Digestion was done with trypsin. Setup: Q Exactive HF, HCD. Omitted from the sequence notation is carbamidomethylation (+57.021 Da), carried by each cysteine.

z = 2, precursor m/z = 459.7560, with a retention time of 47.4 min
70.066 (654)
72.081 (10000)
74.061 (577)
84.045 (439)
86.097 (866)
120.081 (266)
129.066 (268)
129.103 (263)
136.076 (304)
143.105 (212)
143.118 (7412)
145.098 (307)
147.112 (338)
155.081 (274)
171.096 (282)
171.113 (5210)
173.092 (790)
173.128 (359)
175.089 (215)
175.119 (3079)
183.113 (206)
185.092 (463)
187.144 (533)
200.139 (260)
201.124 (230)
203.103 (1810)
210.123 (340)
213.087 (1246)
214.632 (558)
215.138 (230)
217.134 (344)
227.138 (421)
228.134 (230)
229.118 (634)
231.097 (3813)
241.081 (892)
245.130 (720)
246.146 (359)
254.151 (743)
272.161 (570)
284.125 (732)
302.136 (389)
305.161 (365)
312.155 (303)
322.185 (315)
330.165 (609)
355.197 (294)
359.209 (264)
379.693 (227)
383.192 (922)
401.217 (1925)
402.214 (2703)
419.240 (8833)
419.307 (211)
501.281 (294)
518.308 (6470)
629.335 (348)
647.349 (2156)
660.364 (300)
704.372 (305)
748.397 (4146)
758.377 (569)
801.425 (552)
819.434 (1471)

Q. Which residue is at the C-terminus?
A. Arginine [R].

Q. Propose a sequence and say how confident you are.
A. VATEVPFR, firm

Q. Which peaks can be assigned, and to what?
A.
imm(P) 70.066
imm(V) 72.081
imm(T) 74.061
imm(E-H2O) 84.045
imm(F) 120.081
a2+ 143.118
int(AT-CO) 145.098
int(AT-H2O) 155.081
b2+ 171.113
int(AT) 173.092
y1+ 175.119
int(EV-CO) 201.124
int(TE-CO) 203.103
int(TE-H2O) 213.087
int(PF-CO) 217.134
int(EV) 229.118
int(TE) 231.097
int(PF) 245.130
b3-H2O+ 254.151
b3+ 272.161
int(ATE-H2O) 284.125
int(ATE) 302.136
y2-NH3+ 305.161
int(TEV-H2O) 312.155
y2+ 322.185
int(TEV) 330.165
b4-H2O+ 383.192
y7-H2O++ 401.217
y3-NH3+ 402.214
y3+ 419.240
y4-NH3+ 501.281
y4+ 518.308
y5-H2O+ 629.335
y5+ 647.349
y6+ 748.397
y7-H2O+ 801.425
y7+ 819.434

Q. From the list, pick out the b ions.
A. b2 and b3.

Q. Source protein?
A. S-arrestin (SAG, P08168, Bos taurus), residues 347 to 354; the same sequence is also encoded elsewhere (other genes: 1).